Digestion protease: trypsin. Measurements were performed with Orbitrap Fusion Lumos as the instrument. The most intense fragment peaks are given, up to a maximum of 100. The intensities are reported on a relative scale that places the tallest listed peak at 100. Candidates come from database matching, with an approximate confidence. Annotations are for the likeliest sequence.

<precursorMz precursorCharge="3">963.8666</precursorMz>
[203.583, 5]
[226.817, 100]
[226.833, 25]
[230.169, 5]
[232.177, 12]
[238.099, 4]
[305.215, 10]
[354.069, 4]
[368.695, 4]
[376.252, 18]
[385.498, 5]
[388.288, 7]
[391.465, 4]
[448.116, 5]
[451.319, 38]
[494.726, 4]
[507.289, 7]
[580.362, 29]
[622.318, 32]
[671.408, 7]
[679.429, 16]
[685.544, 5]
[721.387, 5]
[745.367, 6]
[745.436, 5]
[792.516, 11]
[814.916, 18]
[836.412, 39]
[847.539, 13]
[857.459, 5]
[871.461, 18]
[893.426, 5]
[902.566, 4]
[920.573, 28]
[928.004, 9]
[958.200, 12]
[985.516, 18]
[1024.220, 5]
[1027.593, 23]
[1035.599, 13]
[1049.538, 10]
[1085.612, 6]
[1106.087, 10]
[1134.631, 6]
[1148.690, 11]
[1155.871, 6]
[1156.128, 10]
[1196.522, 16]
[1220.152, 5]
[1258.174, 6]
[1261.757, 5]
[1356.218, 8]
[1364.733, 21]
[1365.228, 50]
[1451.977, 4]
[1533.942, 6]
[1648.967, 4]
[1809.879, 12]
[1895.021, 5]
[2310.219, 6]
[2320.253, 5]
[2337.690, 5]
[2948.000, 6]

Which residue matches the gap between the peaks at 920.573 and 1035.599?
That is a gap of 115.026, so it matches aspartate (D) (residue mass 115.027).

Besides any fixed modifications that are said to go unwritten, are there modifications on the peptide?
Yes. Mods: a TMTpro tag on the N-terminus, a TMTpro tag on K10 and a TMTpro tag on K18.

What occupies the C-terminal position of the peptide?
It is lysine (K).

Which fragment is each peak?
[(451.319, "y1 +K[TMTpro]"), (580.362, "y2 +E"), (679.429, "y3 +V"), (792.516, "y4 +L"), (920.573, "y5 +Q"), (1035.599, "y6 +D"), (1148.690, "y7 +I"), (1261.757, "y8 +I"), (847.539, "y9^2 +K[TMTpro]"), (1027.593, "y13^2"), (1134.631, "y15^2 +VD"), (376.252, "b1 +[TMTpro]-A"), (507.289, "b2 +M"), (622.318, "b3 +D"), (721.387, "b4 +V"), (836.412, "b5 +D"), (893.426, "b6 +G"), (1196.522, "b9 +MGD"), (814.916, "b10^2 +K[TMTpro]"), (871.461, "b11^2 +I"), (928.004, "b12^2 +I"), (985.516, "b13^2 +D"), (1049.538, "b14^2 +Q"), (1106.087, "b15^2 +L"), (2310.219, "b16 +V"), (1220.152, "b17^2 +E"), (902.566, "y5-18"), (958.200, "precursor-17^3"), (305.215, "whole tag")]

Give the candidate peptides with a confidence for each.
  [TMTpro]-AMDVDGMGDK[TMTpro]IIDQLVEK[TMTpro]	0.99